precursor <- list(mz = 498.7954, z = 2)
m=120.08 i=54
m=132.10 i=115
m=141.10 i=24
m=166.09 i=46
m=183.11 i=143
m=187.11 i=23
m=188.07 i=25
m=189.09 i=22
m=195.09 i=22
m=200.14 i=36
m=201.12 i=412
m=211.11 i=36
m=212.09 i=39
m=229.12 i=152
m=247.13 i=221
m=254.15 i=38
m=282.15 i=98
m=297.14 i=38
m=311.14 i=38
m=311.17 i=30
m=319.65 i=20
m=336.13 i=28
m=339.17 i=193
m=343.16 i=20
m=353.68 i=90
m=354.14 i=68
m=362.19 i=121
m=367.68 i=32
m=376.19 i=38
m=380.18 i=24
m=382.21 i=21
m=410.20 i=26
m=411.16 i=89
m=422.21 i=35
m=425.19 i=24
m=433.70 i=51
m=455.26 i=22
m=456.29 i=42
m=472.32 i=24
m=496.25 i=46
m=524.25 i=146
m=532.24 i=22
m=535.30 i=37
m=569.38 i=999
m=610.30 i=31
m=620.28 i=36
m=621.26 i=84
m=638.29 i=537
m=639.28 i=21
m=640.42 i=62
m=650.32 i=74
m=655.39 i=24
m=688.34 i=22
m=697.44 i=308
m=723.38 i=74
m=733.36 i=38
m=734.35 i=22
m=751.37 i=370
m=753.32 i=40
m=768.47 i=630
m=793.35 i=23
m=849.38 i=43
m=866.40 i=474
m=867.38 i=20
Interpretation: EVAGAPALRL
Assignment confidence: 99%
Calculated monoisotopic mass: 995.5764 Da
Mass error: -0.1 ppm
Matched intensity: 45%
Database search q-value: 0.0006
From protein: Mitotic interactor and substrate of PLK1 (MISP, Q8IVT2)
Location: 529-538
Organism: Homo sapiens
Measured neutral mass: 995.576 Da
Ion assignments: 132.10: y1; 201.12: a2; 211.11: b2-18; 229.12: b2; 282.15: b3-18; 339.17: b4-18; 410.20: b5-18; 472.32: y4; 569.38: y5; 640.42: y6; 697.44: y7; 768.47: y8
Further peaks fit a co-eluting peptide: SEHGINIDL, 2+, precursor 499.25. Ions: 247.13: y2; 354.14: b3; 411.16: b4; 524.25: b5; 638.29: b6; 751.37: b7; 866.40: b8

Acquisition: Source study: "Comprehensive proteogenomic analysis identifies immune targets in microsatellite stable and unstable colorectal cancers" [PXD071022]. The sample comes from Homo sapiens. Experimental condition: material: primary tumor tissue (colon); clinical group: colorectal adenocarcinoma; extract: HLA class I peptides (W6/32 immunoprecipitation). Peptides analyzed as is, no protease digest. What were the spectra measured on? Orbitrap Ascend.